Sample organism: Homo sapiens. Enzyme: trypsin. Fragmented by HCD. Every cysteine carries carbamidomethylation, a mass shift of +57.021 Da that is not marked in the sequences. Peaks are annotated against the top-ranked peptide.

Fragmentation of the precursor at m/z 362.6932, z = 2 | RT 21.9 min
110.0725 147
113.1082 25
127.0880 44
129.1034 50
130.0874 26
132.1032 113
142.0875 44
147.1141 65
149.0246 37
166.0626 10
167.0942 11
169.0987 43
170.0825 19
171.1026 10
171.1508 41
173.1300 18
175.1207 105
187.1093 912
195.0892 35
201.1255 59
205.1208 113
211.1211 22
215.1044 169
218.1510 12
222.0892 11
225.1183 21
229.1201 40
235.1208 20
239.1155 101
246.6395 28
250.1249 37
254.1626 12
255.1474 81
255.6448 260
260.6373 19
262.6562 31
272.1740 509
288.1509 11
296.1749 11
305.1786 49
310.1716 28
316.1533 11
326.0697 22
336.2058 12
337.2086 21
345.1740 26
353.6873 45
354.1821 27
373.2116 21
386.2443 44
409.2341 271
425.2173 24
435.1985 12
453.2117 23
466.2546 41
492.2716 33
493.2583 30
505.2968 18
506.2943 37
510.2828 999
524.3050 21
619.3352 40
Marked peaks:
imm(H) 110.07
int(VT-CO) 173.13
y1 175.12
a2 187.11
int(VT) 201.13
int(TH-CO) 211.12
b2 215.10
int(HP) 235.12
int(TH) 239.12
y4-H2O^2 246.64
y2-H2O 254.16
y2-NH3 255.15
y4^2 255.64
y2 272.17
y5-H2O^2 296.17
y5^2 305.18
b3 316.15
p-H2O^2 353.69
p-NH3^2 354.18
y3 409.23
a4 425.22
b4-H2O 435.20
b4 453.21
y4-H2O 492.27
y4-NH3 493.26
y4 510.28
Top hit: DVTHPR
Confidence: 98%
Chemical formula: C30H49N11O10
Calculated monoisotopic mass: 723.3664 Da
Bonds covered: 5 of 5
Protein: T-complex protein 1 subunit gamma (CCT3, P49368)
Protein positions: 223-228
Organism: Homo sapiens